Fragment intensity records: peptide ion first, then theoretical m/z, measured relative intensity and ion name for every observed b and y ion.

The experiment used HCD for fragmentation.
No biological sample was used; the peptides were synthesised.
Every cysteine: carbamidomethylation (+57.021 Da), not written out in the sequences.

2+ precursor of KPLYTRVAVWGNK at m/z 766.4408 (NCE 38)
147.113 / 97 "y1"
226.155 / 47 "b2"
261.156 / 88 "y2"
318.177 / 100 "y3"
339.239 / 35 "b3"
504.257 / 96 "y4"
514.816 / 17 "b9²⁺"
603.325 / 30 "y5"
674.362 / 21 "y6"
702.393 / 43 "y12²⁺"
759.451 / 30 "b6"
929.532 / 58 "y8"
929.557 / 58 "b8"
1028.625 / 32 "b9"
1030.579 / 49 "y9"
1193.643 / 54 "y10"
1271.726 / 19 "b11"
1306.727 / 60 "y11"
1403.779 / 88 "y12"

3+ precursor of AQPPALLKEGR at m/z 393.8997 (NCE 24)
175.119 / 1 "y1"
200.103 / 13 "b2"
232.140 / 2 "y2"
361.183 / 1 "y3"
442.272 / 19 "y8²⁺"
489.278 / 2 "y4"
490.798 / 100 "y9²⁺"
602.362 / 2 "y5"
715.446 / 2 "y6"
786.483 / 2 "y7"
883.536 / 4 "y8"

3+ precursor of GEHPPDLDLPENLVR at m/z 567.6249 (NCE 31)
175.119 / 6 "y1"
187.071 / 1 "b2"
274.187 / 4 "y2"
317.135 / 1 "b6²⁺"
324.130 / 4 "b3"
364.208 / 83 "y6²⁺"
373.677 / 2 "b7²⁺"
387.271 / 3 "y3"
420.751 / 5 "y7²⁺"
421.183 / 2 "b4"
431.190 / 7 "b8²⁺"
487.733 / 3 "b9²⁺"
501.314 / 21 "y4"
536.259 / 1 "b10²⁺"
630.357 / 23 "y5"
633.263 / 9 "b6"
689.372 / 2 "y12²⁺"
714.344 / 1 "b13²⁺"
727.410 / 100 "y6"
746.347 / 8 "b7"
840.494 / 5 "y7"
861.374 / 57 "b8"
955.521 / 3 "y8"
974.458 / 22 "b9"

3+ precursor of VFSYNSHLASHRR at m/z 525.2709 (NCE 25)
175.119 / 1 "y1"
247.144 / 10 "b2"
313.678 / 1 "y5²⁺"
334.176 / 1 "b3"
370.220 / 1 "y6²⁺"
438.749 / 1 "y7²⁺"
482.265 / 2 "y8²⁺"
539.287 / 5 "y9²⁺"
620.818 / 9 "y10²⁺"
664.334 / 100 "y11²⁺"
700.347 / 1 "b12²⁺"
737.869 / 30 "y12²⁺"

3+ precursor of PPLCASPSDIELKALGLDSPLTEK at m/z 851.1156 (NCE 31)
147.113 / 18 "y1"
195.113 / 5 "b2"
276.155 / 15 "y2"
308.197 / 8 "b3"
377.203 / 33 "y3"
468.228 / 11 "b4"
490.287 / 4 "y4"
539.265 / 15 "b5"
587.340 / 41 "y5"
626.297 / 32 "b6"
636.364 / 25 "y12²⁺"
674.372 / 44 "y6"
692.906 / 16 "y13²⁺"
704.861 / 2 "b13²⁺"
740.379 / 74 "b14²⁺"
757.427 / 2 "y14²⁺"
789.399 / 25 "y7"
796.921 / 31 "b15²⁺"
810.381 / 6 "b8"
813.969 / 9 "y15²⁺"
825.432 / 5 "b16²⁺"
902.483 / 19 "y8"
925.408 / 74 "b9"
939.487 / 14 "b18²⁺"
959.504 / 100 "y9"
963.525 / 6 "y18²⁺"
983.004 / 9 "b19²⁺"
1007.041 / 6 "y19²⁺"
1038.492 / 24 "b10"
1042.560 / 5 "y20²⁺"
1072.589 / 54 "y10"
1122.575 / 5 "y21²⁺"
1143.626 / 68 "y11"
1167.535 / 58 "b11"
1179.117 / 4 "y22²⁺"
1227.643 / 3 "y23²⁺"
1271.721 / 19 "y12"
1280.619 / 39 "b12"
1384.805 / 5 "y13"
1513.847 / 3 "y14"